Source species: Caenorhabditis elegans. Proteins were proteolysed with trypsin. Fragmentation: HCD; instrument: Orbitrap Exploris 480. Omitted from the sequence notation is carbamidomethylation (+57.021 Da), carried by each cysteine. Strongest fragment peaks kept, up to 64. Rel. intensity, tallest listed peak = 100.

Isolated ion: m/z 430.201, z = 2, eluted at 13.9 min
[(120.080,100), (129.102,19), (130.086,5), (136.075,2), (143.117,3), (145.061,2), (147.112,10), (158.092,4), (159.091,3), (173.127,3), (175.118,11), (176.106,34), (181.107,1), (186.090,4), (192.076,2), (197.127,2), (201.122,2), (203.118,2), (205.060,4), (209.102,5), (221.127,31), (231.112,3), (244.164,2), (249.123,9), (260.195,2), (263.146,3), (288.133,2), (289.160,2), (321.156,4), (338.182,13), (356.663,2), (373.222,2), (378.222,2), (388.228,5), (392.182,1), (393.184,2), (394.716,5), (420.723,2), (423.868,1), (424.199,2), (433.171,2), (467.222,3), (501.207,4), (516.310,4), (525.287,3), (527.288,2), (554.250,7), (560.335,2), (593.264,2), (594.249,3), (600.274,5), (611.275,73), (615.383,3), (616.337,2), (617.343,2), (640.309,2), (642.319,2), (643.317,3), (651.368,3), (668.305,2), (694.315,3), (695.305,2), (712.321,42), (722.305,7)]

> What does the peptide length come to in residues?
7 residues.

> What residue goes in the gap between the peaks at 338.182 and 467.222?
Difference 129.040, in line with glutamate (E) (residue mass 129.043).

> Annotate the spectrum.
175.118 [y1+]; 338.182 [y2+]; 467.222 [y3+]; 554.250 [y4+]; 611.275 [y5+]; 712.321 [y6+]; 356.663 [y6++]; 249.123 [b2+]; 393.184 [b4+]; 158.092 [y1-NH3+]; 321.156 [y2-NH3+]; 593.264 [y5-H2O+]; 594.249 [y5-NH3+]; 694.315 [y6-H2O+]; 695.305 [y6-NH3+]; 231.112 [b2-H2O+]; 288.133 [b3-H2O+]; 221.127 [a2+]; 145.061 [internal GS]; 120.080 [immonium F]; 136.075 [immonium Y]

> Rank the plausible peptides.
FTGSEYR [0.99]

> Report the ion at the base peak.
The annotation at m/z 120.080 is immonium F, which stands for the immonium ion of phenylalanine.

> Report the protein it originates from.
Cytochrome b-c1 complex subunit 1, mitochondrial (ucr-1, P98080), residues 258 to 264.

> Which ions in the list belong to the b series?
b2 and b4.

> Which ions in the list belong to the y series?
y1, y2, y3, y4, y5 and y6.